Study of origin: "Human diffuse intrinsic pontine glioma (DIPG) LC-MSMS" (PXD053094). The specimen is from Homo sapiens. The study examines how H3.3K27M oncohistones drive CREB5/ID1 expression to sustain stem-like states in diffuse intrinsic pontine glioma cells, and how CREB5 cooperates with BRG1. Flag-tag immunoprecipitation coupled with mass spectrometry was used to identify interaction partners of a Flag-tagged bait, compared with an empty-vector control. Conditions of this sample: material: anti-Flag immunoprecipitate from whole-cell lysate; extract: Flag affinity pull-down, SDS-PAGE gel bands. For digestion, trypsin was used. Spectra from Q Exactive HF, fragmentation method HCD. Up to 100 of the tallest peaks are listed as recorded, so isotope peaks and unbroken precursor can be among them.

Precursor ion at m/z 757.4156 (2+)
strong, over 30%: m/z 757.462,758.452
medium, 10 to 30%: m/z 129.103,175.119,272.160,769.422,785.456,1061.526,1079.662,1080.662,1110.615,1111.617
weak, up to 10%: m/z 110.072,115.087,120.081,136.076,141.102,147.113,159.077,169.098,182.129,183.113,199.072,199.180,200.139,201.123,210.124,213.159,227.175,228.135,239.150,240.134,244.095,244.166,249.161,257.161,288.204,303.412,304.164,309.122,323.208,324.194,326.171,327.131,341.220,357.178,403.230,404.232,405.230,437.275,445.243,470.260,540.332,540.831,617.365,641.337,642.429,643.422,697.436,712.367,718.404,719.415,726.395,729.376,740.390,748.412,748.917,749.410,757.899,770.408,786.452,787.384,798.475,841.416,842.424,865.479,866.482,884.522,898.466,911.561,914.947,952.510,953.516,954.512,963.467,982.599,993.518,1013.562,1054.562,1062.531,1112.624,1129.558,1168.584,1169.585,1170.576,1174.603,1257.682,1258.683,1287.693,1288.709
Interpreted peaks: 120.081: imm(F); 175.119: y1; 239.150: b2-H2O; 240.134: b2-NH3; 257.161: b2; 326.171: PEV internal; 404.232: b3; 712.367: b6-NH3; 748.412: precursor-H2O^2; 748.917: precursor-NH3^2; 785.456: y7; 884.522: y8; 1013.562: y9; 1054.562: b9; 1110.615: y10; 1111.617: y10 iso1; 1112.624: y10 iso2; 1257.682: y11; 1258.683: y11 iso1
Possible peptides:
1) QKFPEVPEVVVSR: good, 90%
Mods: none
Chemical formula: C69H112N18O20
Calculated monoisotopic mass: 1512.8300 Da
Intensity explained: 19%
Cleavages seen: 7 of 12
Organism: Homo sapiens
Measured neutral mass: 1512.817 Da